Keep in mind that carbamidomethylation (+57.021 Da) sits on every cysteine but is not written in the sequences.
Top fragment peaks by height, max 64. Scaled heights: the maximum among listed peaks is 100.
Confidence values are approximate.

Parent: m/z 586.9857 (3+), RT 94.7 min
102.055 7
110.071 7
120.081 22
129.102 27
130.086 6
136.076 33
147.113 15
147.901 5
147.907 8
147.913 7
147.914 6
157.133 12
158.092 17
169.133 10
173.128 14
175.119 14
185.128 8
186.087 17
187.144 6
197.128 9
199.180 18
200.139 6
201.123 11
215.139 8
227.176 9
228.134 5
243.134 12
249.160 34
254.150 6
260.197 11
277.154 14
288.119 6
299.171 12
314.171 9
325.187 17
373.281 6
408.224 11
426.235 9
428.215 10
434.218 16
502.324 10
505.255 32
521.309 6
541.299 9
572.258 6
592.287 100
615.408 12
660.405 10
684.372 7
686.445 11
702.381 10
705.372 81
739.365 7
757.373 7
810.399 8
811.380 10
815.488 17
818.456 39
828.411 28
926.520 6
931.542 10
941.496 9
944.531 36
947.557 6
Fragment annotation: y1 at 175.119, y3 at 434.218, y4 at 505.255, y5 at 592.287, y6 at 705.372, y7 at 818.456, y8 at 931.542, b2 at 186.087, b3 at 299.171, b4 at 428.215, b5 at 541.299, b7 at 757.373, b8 at 828.411, b9 at 941.496, b7-H2O at 739.365, b8-H2O at 810.399, b8-NH3 at 811.380, a2 at 158.092, internal AL-CO at 157.133, internal LS-CO at 173.128, internal AL at 185.128, internal II-CO at 199.180, internal LS at 201.123, internal LE-CO at 215.139, internal II at 227.176, internal LE at 243.134, internal SEA at 288.119, internal ALE at 314.171, Imm-E at 102.055
Top candidate: NALELSEAIILSAMQR
Conf.: 0.99
Molecular formula: C75H131N21O25S
Calculated mass: 1757.9346 Da
Share of listed intensity explained: 57%
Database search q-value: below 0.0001
Organism: Sulfurospirillum multivorans
Precursor neutral mass: 1757.935 Da
Stretches of unproven order: N1-A2, S6-E7, M14-Q15

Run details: Organisms in this study: Sulfurospirillum multivorans and Sulfurospirillum cavolei NBRC 109482. Sample conditions: material: cells; extract: crude extract, short SDS gel cleanup. Proteins were subjected to digestion with trypsin. Spectra from Orbitrap Fusion, fragmentation method HCD.